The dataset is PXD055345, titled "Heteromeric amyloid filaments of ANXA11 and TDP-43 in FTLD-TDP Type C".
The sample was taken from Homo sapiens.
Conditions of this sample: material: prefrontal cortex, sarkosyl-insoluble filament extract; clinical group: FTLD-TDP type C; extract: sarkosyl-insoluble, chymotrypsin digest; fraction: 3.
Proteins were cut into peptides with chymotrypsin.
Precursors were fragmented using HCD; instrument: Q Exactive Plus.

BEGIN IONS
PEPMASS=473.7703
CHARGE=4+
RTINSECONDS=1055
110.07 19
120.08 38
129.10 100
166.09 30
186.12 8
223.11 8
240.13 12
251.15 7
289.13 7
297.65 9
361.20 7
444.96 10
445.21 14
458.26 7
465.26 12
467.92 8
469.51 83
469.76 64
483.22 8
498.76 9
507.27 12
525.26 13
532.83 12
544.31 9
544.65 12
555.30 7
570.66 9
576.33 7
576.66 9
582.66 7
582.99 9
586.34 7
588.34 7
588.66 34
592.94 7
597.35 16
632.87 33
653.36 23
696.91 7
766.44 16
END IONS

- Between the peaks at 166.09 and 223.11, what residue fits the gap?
  Subtraction gives 57.02, which matches the residue mass of glycine (G) (57.02).

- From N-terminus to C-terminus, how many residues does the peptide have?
  17 amino acid residues.

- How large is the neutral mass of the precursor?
  Neutral mass: 1891.052 Da; formula: (m/z − 1.00728) × 4.

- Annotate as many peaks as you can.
  469.51: parent-NH3 4+
469.76: parent-NH3 4+ M+1
120.08: imm. F
588.66: y16 3+
632.87: y12 2+
166.09: y1
653.36: y6
597.35: y11 2+
766.44: y7
525.26: y5
532.83: y10 2+
507.27: b9 2+
498.76: b9-NH3 2+
186.12: internal-GK
483.22: b4-NH3
223.11: y2
576.33: b16 3+
588.34: y11-H2O 2+
696.91: y13 2+
555.30: b10-NH3 2+

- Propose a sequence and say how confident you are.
  KDQQKAEGKIIKKSSGF
Confidence in the match: 99%

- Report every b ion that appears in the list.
  b9 and b16.